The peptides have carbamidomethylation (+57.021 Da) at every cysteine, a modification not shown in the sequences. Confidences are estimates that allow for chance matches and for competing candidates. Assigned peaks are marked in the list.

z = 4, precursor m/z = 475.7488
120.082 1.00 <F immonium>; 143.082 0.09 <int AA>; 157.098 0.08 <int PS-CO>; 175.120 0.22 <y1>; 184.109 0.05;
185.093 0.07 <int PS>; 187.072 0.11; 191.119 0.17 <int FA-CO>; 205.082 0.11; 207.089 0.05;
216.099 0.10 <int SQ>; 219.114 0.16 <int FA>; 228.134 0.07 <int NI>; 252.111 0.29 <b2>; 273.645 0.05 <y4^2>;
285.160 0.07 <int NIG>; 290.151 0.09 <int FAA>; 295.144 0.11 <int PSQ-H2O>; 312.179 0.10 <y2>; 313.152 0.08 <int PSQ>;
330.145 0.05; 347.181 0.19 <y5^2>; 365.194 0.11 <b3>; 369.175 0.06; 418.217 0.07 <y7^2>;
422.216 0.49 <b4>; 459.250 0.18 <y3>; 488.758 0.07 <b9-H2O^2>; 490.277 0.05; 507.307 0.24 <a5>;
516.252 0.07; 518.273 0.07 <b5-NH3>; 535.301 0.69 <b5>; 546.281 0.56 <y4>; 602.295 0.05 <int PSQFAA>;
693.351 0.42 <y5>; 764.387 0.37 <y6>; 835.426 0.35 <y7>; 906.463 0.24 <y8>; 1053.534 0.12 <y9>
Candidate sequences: {"HNIGLPSQFAAAFSFHR": "secure, 99%"}
Formula: C88H126N26O22 | Theoretical neutral mass: 1898.9540 Da | Error: +6.4 ppm | Intensity explained: 93% | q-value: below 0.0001 | Precursor neutral mass: 1898.966 Da | Order taken from the database: H1-N2, P6-Q8

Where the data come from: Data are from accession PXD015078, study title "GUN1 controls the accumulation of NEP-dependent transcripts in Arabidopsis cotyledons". The specimen is from Arabidopsis thaliana. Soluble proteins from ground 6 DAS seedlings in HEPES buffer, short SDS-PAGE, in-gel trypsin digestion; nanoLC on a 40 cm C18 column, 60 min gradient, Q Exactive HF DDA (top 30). Experimental condition: strain: Col-0; genotype: wild type; material: seedlings (cotyledons); treatment: lincomycin; time: 6 days after sowing; extract: soluble protein fraction. Protease: trypsin.